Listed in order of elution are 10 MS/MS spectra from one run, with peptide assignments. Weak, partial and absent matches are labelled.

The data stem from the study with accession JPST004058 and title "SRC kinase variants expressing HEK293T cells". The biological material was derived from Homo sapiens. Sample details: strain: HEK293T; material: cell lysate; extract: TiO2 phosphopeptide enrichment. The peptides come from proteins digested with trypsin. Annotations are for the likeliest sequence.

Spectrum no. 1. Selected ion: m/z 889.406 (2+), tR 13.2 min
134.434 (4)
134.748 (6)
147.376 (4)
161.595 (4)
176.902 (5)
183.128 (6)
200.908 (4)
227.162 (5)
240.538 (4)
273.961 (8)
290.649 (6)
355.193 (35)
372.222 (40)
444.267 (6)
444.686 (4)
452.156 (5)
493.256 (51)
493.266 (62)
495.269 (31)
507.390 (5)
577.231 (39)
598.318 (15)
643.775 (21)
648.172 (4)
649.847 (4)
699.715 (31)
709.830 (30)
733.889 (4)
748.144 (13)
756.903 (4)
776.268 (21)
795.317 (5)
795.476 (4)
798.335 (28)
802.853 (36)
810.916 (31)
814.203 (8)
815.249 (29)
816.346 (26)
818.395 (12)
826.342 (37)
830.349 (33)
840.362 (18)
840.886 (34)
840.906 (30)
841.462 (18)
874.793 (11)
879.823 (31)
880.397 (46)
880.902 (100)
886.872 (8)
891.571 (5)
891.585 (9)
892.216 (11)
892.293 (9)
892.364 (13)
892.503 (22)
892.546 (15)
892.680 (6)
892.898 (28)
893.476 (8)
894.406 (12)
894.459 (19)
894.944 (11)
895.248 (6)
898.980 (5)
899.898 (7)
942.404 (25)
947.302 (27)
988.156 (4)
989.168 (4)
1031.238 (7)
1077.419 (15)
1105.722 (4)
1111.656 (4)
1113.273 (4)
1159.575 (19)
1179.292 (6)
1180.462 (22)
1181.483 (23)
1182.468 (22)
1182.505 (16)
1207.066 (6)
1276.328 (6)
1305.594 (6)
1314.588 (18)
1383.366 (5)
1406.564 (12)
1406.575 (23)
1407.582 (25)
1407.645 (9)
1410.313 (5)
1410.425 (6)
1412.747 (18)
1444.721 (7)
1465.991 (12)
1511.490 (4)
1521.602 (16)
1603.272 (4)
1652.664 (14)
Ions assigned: 880.902 is prec-NH3++, 493.266 is y5, 880.397 is prec-H2O++, 372.222 is b3, 355.193 is b3-NH3, 816.346 is b14++, 942.404 is b7, 1407.582 is y12 iso1, 1406.575 is y12, 1180.462 is y10, 1521.602 is y13, 598.318 is b5, 818.395 is y8-H2O
Proposed sequence: KKDPETY(+79.97)EVDSGTTK (confidence 90%)
Modifications: phosphorylation on Y7

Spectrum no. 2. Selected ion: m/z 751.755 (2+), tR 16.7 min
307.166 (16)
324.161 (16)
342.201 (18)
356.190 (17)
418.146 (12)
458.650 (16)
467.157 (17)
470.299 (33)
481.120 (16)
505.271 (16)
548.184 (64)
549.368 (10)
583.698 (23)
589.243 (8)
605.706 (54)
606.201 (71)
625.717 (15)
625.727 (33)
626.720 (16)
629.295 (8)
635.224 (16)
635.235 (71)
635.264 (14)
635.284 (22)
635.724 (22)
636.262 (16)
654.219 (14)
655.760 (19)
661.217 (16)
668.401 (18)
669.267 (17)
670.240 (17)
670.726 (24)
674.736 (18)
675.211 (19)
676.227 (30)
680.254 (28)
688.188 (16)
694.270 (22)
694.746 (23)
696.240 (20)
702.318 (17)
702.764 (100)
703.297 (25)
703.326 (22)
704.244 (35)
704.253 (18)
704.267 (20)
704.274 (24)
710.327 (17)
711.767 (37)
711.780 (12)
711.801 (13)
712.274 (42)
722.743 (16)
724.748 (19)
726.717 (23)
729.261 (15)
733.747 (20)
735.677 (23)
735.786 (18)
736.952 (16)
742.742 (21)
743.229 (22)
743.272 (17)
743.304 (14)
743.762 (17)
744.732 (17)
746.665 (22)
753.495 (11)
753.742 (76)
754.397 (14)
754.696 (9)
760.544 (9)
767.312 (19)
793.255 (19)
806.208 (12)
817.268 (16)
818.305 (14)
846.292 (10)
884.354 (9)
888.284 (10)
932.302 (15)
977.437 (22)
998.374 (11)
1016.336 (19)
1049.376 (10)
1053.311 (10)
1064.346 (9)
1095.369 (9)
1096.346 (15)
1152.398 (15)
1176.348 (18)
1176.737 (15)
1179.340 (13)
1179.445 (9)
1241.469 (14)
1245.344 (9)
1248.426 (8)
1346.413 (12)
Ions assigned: 702.764 is prec-H3PO4++, 548.184 is y6++, 605.706 is y7++, 743.229 is prec-NH3++, 742.742 is prec-H2O++, 661.217 is y8-H2O++, 817.268 is y4, 932.302 is y5, 418.146 is y2, 1095.369 is y6
Proposed sequence: YEDYDY(+79.97)RY(+79.97)R (confidence 95%)
Modifications: phosphorylation on Y6 and phosphorylation on Y8

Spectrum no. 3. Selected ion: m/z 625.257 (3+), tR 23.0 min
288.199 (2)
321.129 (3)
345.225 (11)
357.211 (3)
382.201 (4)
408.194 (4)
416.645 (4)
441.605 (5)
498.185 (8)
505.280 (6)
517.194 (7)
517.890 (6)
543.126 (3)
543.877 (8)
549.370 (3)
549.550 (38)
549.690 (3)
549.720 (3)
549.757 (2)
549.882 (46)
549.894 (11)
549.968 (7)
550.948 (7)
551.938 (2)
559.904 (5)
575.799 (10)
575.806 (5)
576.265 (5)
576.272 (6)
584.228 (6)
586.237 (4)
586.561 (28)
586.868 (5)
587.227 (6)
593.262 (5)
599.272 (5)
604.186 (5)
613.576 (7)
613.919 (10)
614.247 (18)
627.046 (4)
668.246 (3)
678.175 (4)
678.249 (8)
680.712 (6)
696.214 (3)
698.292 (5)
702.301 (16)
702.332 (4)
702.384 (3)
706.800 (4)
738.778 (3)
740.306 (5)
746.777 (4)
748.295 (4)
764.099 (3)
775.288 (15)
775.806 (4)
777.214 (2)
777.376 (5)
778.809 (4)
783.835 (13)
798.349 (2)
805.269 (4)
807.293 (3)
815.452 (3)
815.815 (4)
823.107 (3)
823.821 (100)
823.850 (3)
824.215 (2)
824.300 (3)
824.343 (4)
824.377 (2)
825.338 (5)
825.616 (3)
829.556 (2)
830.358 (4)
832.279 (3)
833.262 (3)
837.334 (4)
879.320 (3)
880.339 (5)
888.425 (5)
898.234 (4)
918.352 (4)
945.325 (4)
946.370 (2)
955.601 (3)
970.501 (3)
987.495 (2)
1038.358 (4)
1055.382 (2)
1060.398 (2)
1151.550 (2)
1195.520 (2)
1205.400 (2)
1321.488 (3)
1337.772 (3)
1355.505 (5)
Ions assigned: 823.821 is y12++, 549.550 is y12+++, 702.301 is y5, 775.288 is y11++, 345.225 is y3, 678.249 is y9++, 1355.505 is y9, 746.777 is y10++, 408.194 is y6++, 879.320 is y13-NH3++, 288.199 is y2, 798.349 is y6-NH3
Proposed sequence: VQPGHC(+57.02)Y(+79.97)HLY(+79.97)NGLR (confidence 99%)
Modifications: carbamidomethylation on C6, phosphorylation on Y7 and phosphorylation on Y10

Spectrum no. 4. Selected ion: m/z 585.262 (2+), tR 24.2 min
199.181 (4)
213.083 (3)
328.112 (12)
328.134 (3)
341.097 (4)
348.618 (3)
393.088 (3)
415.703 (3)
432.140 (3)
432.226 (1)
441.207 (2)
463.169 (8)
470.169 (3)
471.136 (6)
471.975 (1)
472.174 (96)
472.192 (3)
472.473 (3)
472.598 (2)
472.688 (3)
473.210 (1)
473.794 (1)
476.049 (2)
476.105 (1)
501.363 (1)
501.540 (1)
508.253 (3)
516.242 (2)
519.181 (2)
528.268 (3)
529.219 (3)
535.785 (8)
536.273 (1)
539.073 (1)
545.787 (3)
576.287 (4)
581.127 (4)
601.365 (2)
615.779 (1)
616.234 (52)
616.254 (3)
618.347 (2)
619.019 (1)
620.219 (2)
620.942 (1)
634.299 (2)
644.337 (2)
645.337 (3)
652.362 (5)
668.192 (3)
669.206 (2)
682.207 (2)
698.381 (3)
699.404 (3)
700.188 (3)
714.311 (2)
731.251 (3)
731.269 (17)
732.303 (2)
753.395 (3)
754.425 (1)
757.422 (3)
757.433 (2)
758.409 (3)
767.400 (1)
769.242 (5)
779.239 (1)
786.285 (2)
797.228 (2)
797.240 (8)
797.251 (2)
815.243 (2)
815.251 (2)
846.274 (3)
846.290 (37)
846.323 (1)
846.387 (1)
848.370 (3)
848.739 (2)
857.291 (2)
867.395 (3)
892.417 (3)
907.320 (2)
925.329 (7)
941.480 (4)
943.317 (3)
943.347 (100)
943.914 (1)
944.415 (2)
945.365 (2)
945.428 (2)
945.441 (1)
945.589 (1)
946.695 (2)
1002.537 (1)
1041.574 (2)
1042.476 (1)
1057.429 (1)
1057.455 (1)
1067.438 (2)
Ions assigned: 943.347 is y7, 472.174 is y7++, 616.234 is y4, 846.290 is y6, 731.269 is y5, 328.112 is int PDD, 463.169 is y7-H2O++, 797.240 is int PDDPY(+79.97)E, 925.329 is y7-H2O, 199.181 is a2, 668.192 is int PDDPY(+79.97), 519.181 is y3, 536.273 is prec-H3PO4++
Proposed sequence: LLPDDPY(+79.97)EK (confidence 99%)
Modifications: phosphorylation on Y7

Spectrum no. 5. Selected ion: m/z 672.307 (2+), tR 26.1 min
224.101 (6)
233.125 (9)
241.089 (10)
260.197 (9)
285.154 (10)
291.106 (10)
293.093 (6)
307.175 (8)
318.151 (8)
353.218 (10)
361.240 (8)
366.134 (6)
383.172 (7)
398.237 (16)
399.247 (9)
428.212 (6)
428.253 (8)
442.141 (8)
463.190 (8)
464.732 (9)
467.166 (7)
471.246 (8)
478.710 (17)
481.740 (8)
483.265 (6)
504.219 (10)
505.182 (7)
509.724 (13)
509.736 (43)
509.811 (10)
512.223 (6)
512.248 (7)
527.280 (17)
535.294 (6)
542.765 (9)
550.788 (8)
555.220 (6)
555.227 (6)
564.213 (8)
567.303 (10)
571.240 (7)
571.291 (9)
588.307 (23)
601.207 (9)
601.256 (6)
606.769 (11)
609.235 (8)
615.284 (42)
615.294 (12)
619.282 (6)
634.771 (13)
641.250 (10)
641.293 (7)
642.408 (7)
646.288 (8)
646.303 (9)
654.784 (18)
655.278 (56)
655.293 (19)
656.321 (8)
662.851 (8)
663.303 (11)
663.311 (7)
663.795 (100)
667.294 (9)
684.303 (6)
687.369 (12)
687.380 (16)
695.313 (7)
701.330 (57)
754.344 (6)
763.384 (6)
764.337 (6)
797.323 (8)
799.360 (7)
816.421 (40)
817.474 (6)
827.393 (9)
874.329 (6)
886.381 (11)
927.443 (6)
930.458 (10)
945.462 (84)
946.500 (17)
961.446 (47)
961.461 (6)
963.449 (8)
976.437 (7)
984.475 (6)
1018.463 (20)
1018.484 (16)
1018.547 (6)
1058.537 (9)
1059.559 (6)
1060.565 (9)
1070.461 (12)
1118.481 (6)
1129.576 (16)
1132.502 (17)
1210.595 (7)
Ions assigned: 663.795 is prec-NH3++, 701.330 is y5, 961.446 is y7, 509.736 is y8++, 615.284 is y10++, 1018.463 is y8, 1132.502 is y9, 606.769 is y10-NH3++, 663.303 is prec-H2O++, 260.197 is y2, 601.207 is int PYPY(+79.97), 361.240 is y3, 463.190 is b5-NH3, 442.141 is int PY(+79.97)T, 383.172 is b4, 684.303 is y5-NH3, 366.134 is b4-NH3, 555.220 is int PY(+79.97)TL
Proposed sequence: NPNGPYPY(+79.97)TLK (confidence 98%)
Modifications: phosphorylation on Y8

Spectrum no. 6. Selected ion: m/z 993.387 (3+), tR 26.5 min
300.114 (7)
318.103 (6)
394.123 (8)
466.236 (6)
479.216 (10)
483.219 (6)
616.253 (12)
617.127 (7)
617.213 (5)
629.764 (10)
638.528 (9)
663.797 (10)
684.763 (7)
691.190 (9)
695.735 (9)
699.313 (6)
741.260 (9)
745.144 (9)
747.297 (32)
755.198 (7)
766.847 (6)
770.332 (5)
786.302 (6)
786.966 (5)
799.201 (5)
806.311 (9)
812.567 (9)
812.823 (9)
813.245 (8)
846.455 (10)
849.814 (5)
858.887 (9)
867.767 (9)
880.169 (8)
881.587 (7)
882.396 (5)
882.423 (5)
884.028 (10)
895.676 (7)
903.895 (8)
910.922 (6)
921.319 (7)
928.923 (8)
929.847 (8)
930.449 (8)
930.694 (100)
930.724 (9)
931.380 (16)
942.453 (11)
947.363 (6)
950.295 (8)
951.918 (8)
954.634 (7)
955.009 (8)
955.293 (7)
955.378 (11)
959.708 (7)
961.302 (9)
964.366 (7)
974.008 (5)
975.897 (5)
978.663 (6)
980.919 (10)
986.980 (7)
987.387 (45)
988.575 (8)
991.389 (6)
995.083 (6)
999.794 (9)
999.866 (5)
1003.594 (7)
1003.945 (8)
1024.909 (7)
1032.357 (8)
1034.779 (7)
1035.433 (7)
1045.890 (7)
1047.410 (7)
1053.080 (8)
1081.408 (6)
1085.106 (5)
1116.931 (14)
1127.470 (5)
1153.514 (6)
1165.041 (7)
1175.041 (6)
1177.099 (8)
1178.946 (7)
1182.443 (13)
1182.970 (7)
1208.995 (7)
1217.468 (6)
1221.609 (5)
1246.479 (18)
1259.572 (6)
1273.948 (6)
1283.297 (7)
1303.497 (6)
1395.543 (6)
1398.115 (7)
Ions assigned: 930.694 is y26+++, 987.387 is prec-H2O+++, 747.297 is b8, 616.253 is b7, 629.764 is y12++, 959.708 is y27+++, 1217.468 is y22++, 1395.543 is y26++, 1303.497 is y24++, 1127.470 is y11
Proposed sequence: TSPSDGAMANY(+79.97)ESTEVMGDGESAHDSPR (confidence 70%); or TSPSDGAMANYES(+79.97)TEVMGDGESAHDSPR (confidence 10%); or TSPSDGAMANYEST(+79.97)EVMGDGESAHDSPR (confidence 5%)
The peaks do not settle the modification site.

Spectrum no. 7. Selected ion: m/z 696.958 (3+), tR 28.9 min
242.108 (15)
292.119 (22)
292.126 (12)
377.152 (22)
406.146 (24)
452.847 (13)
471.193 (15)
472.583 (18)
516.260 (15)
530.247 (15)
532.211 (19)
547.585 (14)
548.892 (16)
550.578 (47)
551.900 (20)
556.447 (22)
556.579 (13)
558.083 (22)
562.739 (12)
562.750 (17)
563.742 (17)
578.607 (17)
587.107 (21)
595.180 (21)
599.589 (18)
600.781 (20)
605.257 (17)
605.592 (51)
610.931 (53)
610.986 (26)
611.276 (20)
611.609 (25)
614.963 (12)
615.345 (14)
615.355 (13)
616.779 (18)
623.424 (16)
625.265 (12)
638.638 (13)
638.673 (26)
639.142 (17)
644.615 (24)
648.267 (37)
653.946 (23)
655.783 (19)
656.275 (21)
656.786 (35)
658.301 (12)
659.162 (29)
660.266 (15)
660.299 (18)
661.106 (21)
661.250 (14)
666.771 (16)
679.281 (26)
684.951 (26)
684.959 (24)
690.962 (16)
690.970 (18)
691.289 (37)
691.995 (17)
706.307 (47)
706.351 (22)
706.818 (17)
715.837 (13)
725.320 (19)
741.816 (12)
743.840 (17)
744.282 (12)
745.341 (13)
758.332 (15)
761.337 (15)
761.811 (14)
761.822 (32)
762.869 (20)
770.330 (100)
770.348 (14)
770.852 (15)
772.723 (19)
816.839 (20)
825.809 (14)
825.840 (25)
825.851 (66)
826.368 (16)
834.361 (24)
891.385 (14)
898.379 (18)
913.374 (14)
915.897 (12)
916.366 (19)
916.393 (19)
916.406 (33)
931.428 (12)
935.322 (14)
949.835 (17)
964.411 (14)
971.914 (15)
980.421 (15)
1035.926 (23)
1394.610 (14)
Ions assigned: 770.330 is y12++, 825.851 is y13-NH3++, 610.931 is y14+++, 706.307 is y11++, 691.289 is prec-NH3+++, 761.822 is y12-NH3++, 834.361 is y13++, 653.946 is y15+++, 655.783 is y10++, 532.211 is b4-H2O, 916.393 is y14++ iso1, 690.962 is prec-H2O+++, 660.266 is b5-H2O, 971.914 is y15-NH3++, 761.337 is y12-H2O++, 980.421 is y15++, 615.345 is y6, 661.250 is b5-NH3, 556.579 is y13+++, 915.897 is y14++, 562.739 is y9++
Proposed sequence: EEYQQTWY(+79.97)HEGPNSLK (confidence 90%)
Modifications: phosphorylation on Y8

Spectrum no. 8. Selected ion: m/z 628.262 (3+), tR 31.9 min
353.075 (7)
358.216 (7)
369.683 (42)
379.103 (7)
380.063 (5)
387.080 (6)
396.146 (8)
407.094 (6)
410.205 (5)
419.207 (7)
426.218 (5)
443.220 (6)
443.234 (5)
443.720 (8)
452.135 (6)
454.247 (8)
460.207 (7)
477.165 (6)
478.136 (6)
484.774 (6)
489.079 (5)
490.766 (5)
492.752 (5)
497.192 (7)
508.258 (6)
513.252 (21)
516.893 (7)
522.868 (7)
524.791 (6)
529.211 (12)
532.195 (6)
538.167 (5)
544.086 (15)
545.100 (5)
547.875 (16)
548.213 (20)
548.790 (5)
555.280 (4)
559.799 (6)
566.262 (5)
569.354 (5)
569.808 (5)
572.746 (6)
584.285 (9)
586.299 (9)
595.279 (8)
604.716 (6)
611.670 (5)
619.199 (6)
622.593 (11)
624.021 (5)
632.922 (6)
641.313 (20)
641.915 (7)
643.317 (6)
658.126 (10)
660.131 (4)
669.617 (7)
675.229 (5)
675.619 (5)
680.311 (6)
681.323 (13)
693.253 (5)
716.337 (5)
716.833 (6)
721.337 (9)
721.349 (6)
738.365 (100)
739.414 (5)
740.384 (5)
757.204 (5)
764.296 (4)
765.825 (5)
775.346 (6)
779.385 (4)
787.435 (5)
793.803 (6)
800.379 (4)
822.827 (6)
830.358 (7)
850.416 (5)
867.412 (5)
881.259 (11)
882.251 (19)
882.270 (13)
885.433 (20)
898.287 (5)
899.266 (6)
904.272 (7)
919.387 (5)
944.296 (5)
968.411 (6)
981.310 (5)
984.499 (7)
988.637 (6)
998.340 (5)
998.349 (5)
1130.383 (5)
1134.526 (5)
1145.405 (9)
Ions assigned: 738.365 is y7, 369.683 is y7++, 513.252 is y4, 641.313 is y6, 885.433 is y8, 548.213 is y14+++ iso1, 882.251 is b7-NH3, 547.875 is y14+++, 544.086 is int GY(+79.97)Y(+79.97), 622.593 is prec-NH3+++, 881.259 is b7-H2O, 1145.405 is b9, 721.337 is y7-NH3, 584.285 is y5, 984.499 is y9, 443.220 is y8++, 899.266 is b7, 981.310 is b8-NH3, 492.752 is y9++, 867.412 is y8-H2O, 426.218 is y3, 998.340 is b8, 764.296 is y12++
Proposed sequence: QLGGGY(+79.97)Y(+79.97)VFPGASHNR (confidence 99%)
Modifications: phosphorylation on Y6 and phosphorylation on Y7

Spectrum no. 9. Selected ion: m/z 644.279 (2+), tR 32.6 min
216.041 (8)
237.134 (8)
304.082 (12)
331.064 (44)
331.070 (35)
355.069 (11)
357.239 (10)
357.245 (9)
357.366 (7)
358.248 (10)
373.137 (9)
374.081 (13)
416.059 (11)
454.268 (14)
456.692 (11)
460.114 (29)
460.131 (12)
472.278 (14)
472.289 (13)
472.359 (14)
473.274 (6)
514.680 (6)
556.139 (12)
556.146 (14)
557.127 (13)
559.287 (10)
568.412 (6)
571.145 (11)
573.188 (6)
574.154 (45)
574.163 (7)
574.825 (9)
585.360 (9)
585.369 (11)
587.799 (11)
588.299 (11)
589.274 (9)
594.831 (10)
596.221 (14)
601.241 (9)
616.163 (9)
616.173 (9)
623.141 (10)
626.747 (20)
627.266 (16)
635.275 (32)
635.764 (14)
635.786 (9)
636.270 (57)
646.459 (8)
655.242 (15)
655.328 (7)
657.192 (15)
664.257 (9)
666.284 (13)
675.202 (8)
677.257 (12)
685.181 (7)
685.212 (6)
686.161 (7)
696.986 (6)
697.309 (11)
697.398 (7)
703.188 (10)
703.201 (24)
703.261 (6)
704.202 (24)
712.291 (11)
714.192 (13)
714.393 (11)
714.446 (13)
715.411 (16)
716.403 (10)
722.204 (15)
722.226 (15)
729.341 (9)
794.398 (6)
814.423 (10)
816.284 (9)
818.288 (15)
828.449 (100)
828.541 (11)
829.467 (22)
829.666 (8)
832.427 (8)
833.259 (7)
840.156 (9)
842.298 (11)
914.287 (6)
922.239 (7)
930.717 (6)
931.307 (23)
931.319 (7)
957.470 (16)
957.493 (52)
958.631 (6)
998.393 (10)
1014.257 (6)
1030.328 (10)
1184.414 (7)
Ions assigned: 828.449 is y7, 957.493 is y8, 574.154 is b4, 331.070 is b2, 635.275 is prec-H2O++, 460.114 is b3, 703.201 is b5, 931.307 is b7, 454.268 is y4-H2O, 556.146 is b4-H2O, 635.764 is prec-NH3++, 472.278 is y4, 557.127 is b4-NH3, 714.393 is y6, 373.137 is int ENE, 585.360 is y5, 616.163 is int Y(+79.97)ENE, 357.245 is y3, 816.284 is b6, 675.202 is a5, 216.041 is Y(ph) immonium, 685.181 is b5-H2O, 686.161 is b5-NH3, 914.287 is b7-NH3
Proposed sequence: SY(+79.97)ENELDPLK (confidence 99%)
Modifications: phosphorylation on Y2

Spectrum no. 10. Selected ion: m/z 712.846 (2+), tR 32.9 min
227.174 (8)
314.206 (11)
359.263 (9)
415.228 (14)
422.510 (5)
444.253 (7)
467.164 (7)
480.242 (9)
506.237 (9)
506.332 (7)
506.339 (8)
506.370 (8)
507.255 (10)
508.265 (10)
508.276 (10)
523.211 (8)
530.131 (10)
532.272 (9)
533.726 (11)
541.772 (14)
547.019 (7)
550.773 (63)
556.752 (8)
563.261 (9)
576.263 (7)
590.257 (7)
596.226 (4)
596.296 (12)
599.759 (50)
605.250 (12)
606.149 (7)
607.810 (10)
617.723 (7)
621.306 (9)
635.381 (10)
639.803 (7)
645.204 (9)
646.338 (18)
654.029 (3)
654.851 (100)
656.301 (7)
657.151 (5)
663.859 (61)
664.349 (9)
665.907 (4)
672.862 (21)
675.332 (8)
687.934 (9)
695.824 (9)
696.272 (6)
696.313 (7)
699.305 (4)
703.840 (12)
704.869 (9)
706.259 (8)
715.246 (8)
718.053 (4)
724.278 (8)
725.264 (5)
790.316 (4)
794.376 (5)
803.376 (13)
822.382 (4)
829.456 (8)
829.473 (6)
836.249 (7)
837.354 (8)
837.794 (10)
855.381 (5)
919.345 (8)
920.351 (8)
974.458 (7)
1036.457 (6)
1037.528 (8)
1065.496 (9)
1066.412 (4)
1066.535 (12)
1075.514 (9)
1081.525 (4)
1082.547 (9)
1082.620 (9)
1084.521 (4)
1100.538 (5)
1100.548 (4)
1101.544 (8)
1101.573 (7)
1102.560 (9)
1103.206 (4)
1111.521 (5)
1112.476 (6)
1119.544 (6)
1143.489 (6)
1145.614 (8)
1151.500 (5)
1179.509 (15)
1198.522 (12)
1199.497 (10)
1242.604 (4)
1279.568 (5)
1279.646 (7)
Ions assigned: 550.773 is y10-H3PO4++, 663.859 is prec-H3PO4++, 599.759 is y10++, 1179.509 is b10, 415.228 is y7++, 1198.522 is y10, 703.840 is prec-H2O++, 533.726 is b9++, 314.206 is b3, 507.255 is y9-H3PO4++, 635.381 is y5, 359.263 is y3, 227.174 is b2, 829.456 is y7, 920.351 is b8 iso1, 919.345 is b8, 506.332 is y4, 590.257 is b10++, 639.803 is b11++, 656.301 is y11++, 1100.538 is y10-H3PO4, 1081.525 is b10-H3PO4, 596.226 is b5, 1066.412 is b9, 790.316 is b7
Proposed sequence: LISS(+79.97)DGHEFIVK (confidence 95%)
Modifications: phosphorylation on S4